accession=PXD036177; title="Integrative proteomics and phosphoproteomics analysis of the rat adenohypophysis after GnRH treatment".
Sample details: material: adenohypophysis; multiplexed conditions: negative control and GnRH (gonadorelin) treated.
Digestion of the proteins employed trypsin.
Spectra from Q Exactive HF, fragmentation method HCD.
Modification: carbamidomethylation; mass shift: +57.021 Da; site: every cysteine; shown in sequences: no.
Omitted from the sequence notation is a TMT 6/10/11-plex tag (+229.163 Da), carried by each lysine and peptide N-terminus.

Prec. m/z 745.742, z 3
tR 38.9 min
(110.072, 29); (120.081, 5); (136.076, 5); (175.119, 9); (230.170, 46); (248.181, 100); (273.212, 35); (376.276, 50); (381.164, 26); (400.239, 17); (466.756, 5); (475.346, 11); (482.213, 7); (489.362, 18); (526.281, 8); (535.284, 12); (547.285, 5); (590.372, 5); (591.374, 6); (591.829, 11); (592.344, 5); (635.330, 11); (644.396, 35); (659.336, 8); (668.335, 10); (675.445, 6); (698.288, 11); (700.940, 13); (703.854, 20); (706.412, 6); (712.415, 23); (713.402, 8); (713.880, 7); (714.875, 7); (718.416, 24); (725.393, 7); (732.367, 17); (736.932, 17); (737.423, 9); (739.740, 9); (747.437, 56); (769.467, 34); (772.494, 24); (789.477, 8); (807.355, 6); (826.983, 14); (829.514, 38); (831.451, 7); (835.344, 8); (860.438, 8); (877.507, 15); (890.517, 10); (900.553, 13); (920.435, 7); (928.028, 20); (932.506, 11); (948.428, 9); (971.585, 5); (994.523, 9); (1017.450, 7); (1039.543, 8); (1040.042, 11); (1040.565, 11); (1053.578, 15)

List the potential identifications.
GSFNPVTHIYTAQDVK [high, 99%]

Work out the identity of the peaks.
376.28: y1, 230.17: intact tag, 110.07: Imm-H, 1053.58: y7, 535.28: b8²⁺, 591.83: b9²⁺, 932.51: b7, 475.35: y2, 635.33: b4, 890.52: y6, 739.74: precursor-H2O³⁺, 526.28: b8-H2O²⁺, 789.48: y5, 714.88: b11-H2O²⁺, 831.45: b6, 590.37: y3, 136.08: Imm-Y, 120.08: Imm-F

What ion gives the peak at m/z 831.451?
mz=831.451; ion=b6; description=the first 6 residues (GSFNPV), charge 1+

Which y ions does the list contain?
y1, y2, y3, y5, y6 and y7.

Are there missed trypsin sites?
Zero.

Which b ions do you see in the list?
b4, b6, b7, b8 and b9.